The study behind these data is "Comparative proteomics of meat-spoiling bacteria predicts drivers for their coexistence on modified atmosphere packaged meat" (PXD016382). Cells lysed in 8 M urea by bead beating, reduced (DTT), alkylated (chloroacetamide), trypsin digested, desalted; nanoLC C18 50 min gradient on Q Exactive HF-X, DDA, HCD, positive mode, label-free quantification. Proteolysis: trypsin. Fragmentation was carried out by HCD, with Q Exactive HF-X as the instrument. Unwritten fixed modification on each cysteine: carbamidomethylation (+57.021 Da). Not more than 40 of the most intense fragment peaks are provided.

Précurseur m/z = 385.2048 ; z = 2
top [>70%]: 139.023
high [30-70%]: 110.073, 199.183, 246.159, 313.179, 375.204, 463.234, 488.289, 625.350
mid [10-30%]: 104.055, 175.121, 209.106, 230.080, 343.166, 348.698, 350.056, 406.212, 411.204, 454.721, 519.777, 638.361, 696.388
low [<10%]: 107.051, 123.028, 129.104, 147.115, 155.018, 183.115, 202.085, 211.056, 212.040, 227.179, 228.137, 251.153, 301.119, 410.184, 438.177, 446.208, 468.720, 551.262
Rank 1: MGYSLAK [high, 90%]
PTMs: none; Calculated monoisotopic mass: 768.3840 Da; Explained intensity: 4%
Identified fragments:
147.115	y1
638.361	y6
104.055	imm M